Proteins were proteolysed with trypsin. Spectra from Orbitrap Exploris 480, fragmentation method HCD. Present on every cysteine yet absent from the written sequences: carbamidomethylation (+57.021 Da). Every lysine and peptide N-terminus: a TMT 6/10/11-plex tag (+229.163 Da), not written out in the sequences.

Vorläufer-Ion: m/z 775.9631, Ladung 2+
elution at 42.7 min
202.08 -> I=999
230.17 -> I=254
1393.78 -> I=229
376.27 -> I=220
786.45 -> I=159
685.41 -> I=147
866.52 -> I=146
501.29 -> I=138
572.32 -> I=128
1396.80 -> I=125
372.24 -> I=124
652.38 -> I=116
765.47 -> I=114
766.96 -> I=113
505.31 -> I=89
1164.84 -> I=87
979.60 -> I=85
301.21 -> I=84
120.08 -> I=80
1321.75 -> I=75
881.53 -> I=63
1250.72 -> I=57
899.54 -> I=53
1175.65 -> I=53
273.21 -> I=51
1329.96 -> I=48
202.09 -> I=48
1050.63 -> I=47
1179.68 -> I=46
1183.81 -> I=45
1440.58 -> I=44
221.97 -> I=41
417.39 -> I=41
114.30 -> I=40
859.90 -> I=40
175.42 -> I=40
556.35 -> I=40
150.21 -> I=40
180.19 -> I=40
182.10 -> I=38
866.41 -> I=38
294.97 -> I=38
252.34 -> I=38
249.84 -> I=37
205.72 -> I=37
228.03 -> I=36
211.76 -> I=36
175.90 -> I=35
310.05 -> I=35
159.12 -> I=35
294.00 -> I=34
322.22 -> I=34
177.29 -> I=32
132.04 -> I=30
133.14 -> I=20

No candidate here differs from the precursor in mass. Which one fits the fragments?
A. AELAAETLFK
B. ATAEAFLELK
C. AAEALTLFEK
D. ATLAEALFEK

Best fit: C
b and y ions matched: 6 for A, 4 for B, 17 for C and 9 for D.

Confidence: 0.99
Annotation:
Imm-F	120.08
intact tag	230.17
a1	273.21
b1	301.21
b2	372.24
y1	376.27
b3	501.29
y2	505.31
b4	572.32
y3	652.38
b5	685.41
y4	765.47
precursor-H2O^2	766.96
b6	786.45
y5	866.52
b7-H2O	881.53
b7	899.54
y6	979.60
y7	1050.63
b9	1175.65
y8	1179.68
y9	1250.72